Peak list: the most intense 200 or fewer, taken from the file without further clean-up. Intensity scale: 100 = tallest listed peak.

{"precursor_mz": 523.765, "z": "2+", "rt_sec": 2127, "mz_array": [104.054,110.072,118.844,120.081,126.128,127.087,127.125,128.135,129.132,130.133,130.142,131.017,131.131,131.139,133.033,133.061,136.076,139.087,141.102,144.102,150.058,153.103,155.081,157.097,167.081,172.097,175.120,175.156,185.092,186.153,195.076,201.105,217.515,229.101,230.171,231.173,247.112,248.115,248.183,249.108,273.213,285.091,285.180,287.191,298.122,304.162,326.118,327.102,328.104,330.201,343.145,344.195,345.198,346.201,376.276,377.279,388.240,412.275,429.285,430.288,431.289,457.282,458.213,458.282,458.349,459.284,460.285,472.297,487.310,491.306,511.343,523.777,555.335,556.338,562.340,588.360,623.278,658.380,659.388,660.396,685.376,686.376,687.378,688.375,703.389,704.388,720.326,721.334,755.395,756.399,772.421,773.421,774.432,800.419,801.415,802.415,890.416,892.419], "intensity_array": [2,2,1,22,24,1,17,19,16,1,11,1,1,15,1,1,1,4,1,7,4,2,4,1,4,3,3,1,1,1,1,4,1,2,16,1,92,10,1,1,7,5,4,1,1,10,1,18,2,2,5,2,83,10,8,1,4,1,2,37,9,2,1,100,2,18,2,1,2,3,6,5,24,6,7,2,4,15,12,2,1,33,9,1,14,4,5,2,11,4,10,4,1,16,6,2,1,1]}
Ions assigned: 104.054 = Imm-M | 126.128 = reporter | 127.125 = reporter | 128.135 = reporter | 129.132 = reporter | 130.133 = reporter | 130.142 = reporter | 131.131 = reporter | 131.139 = reporter | 150.058 = y1 | 229.101 = y2-H2O | 230.171 = intact tag | 231.173 = intact tag M+1 | 247.112 = y2 | 248.115 = y2 M+1 | 343.145 = y3-H2O | 345.198 = b1 | 346.201 = b1 M+1 | 430.288 = a2 | 431.289 = a2 M+1 | 458.282 = b2 | 459.284 = b2 M+1 | 460.285 = b2 M+2 | 555.335 = b3 | 556.338 = b3 M+1 | 658.380 = a4 | 659.388 = a4 M+1 | 660.396 = a4 M+2 | 686.376 = b4 | 687.378 = b4 M+1 | 688.375 = b4 M+2 | 772.421 = a5 | 773.421 = a5 M+1 | 800.419 = b5 | 801.415 = b5 M+1 | 802.415 = b5 M+2
Candidates: {"[+229.1629]-DIPMNPM": "firm"}
Modifications: a TMT 6/10/11-plex tag on the N-terminus; Chemical formula: C42[13C]4H76N9[15N]O13S2; Calculated mass: 1045.5139 Da; Explained intensity: 74%; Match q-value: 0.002; Protein: Antithrombin-III (SERPINC1, P01008); Location: 46-52; Protein's organism: Homo sapiens; Neutral mass: 1045.515 Da; Termini: one end was not made by the enzyme

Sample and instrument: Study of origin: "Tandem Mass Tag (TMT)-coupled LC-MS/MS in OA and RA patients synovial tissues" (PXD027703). The sample was taken from Homo sapiens. The sample: run type: fraction series; material: synovial tissue; mixed groups: rheumatoid arthritis pools and osteoarthritis pools; extract: high pH reversed-phase peptide fraction. Digestion of the proteins employed trypsin. Instrument: Q Exactive (fragmentation by HCD).